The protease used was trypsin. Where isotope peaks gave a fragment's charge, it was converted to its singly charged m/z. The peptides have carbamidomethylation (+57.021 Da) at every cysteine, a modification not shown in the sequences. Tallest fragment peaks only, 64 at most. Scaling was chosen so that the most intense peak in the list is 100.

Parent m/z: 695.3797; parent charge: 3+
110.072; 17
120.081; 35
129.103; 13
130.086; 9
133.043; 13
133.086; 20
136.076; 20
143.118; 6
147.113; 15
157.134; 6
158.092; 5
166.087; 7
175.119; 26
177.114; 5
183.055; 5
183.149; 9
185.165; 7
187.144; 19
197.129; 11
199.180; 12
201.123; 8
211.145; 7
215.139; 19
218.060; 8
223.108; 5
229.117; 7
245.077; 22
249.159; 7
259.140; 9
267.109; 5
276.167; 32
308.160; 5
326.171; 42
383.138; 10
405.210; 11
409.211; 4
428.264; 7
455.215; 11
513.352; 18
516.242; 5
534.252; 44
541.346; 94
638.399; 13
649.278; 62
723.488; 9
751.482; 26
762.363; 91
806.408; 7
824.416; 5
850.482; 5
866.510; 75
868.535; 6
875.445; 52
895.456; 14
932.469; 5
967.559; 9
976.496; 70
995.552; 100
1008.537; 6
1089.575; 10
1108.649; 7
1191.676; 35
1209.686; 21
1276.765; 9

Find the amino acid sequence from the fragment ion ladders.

The uncharged mass of the precursor at m/z 695.3797 (3+) is 2083.117 Da.

Start at 19.018 (water plus a proton) and follow the y series from the C-terminus:
y1 175.119: +156.101 = R
y2 276.167: +101.048 = T
y3 405.210: +129.043 = E
y4 534.252: +129.042 = E
y5 649.278: +115.026 = D
y6 762.363: +113.085 = L/I
y7 875.445: +113.082 = L/I
y8 976.496: +101.051 = T
y9 1089.575: +113.079 = L/I
Step from the last y ion to MH+: 994.55 = an unresolved gap

b series, N-terminal end first, starting from the mass of a proton (1.007):
b(n) 428.264: +427.257 = an unresolved gap
b(n) 541.346: +113.082 = L/I
b(n) 638.399: +97.053 = P
b(n) 751.482: +113.083 = L/I
b(n) 866.510: +115.028 = D
b(n) 995.552: +129.042 = E
b(n) 1209.686: +214.134 = possibly L/I + T

Putting the steps together: [gap 427.257]LPLDELTLLDEETR. This is not a full sequence. Each L may be isoleucine.

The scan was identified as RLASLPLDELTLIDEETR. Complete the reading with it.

427.257 = RLAS (calculated 427.254)
Peptide mass: 2083.116 Da (calculated).

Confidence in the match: almost certain, 99%
Peaks accounted for:
175.119	y1
276.167	y2
405.210	y3
534.252	y4
649.278	y5
762.363	y6
875.445	y7
976.496	y8
1089.575	y9
428.264	b4
541.346	b5
638.399	b6
751.482	b7
866.510	b8
995.552	b9
1209.686	b11
158.092	y1-NH3
259.140	y2-NH3
516.242	y4-H2O
1191.676	b11-H2O
513.352	a5
723.488	a7
967.559	a9
183.149	internal LP-CO
187.144	internal LT-CO
197.129	internal LT-H2O
201.123	internal SL
211.145	internal LP
215.139	internal LT
229.117	internal LD
245.077	internal DE
326.171	internal PLD
455.215	internal PLDE